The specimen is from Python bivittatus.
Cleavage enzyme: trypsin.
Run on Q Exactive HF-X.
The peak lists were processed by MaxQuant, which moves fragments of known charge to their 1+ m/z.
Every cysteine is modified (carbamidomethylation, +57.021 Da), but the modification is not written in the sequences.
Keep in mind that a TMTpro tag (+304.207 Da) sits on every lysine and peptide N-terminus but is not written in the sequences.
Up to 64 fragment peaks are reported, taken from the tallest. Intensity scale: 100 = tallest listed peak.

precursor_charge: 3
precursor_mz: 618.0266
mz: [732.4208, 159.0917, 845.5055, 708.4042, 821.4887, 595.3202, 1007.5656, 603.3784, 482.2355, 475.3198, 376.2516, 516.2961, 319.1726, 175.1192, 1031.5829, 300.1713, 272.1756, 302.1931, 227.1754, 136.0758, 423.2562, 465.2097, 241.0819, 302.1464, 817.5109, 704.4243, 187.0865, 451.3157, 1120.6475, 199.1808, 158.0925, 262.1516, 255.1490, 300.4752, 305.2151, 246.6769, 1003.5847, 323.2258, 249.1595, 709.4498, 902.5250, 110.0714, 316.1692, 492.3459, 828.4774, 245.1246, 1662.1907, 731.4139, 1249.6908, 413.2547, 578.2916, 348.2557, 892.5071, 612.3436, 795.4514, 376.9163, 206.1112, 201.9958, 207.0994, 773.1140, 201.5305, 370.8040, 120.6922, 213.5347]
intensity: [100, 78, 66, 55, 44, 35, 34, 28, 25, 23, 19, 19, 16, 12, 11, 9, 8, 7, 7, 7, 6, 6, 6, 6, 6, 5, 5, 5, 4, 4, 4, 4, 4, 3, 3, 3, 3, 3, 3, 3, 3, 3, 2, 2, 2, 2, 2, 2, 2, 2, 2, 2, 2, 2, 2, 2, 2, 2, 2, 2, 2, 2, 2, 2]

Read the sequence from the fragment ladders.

With m/z 618.0266 and charge 3+, the precursor has a neutral mass of 1851.058 Da.

y fragments, read from the C-terminus, starting with one water and one proton (19.018):
y1 175.1192: +156.1014 = R
y2 262.1516: +87.0324 = S
y3 319.1726: +57.0210 = G
y4 482.2355: +163.0629 = Y
y5 595.3202: +113.0847 = L/I
y6 708.4042: +113.0840 = L/I
y7 821.4887: +113.0845 = L/I
y8 1007.5656: +186.0769 = W
y9 1120.6475: +113.0819 = L/I
y10 1249.6908: +129.0433 = E
Intact peptide (MH+) less the final y ion: 602.37 = an unresolved gap

The b-ion series, read from the N-terminus, with a start of 1.007 (one proton):
b1 376.2516: +375.2443 = A with the terminal +304.21
b2 475.3198: +99.0682 = V
b3 603.3784: +128.0586 = Q
b4 732.4208: +129.0424 = E
b5 845.5055: +113.0847 = L/I
b6 1031.5829: +186.0774 = W

The matched peptide is AVQELWILLYGSR, calculated mass 1851.058 Da. The steps do not tell L from I, so the letters chosen there are not shown by the ladders.

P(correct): 0.99
Matched peaks:
136.0758: imm. Y
158.0925: y1-NH3
159.0917: imm. W
175.1192: y1
199.1808: IL-CO internal
227.1754: IL internal
245.1246: y2-NH3
262.1516: y2
272.1756: LW-CO internal
300.1713: LW internal
302.1464: y3-NH3
305.2151: intact tag
319.1726: y3
348.2557: a1
376.2516: b1
413.2547: LWI internal
465.2097: y4-NH3
475.3198: b2
482.2355: y4
578.2916: y5-NH3
595.3202: y5
603.3784: b3
704.4243: a4
708.4042: y6
732.4208: b4
817.5109: a5
821.4887: y7
828.4774: b5-NH3
845.5055: b5
1003.5847: a6
1007.5656: y8
1031.5829: b6
1120.6475: y9
1249.6908: y10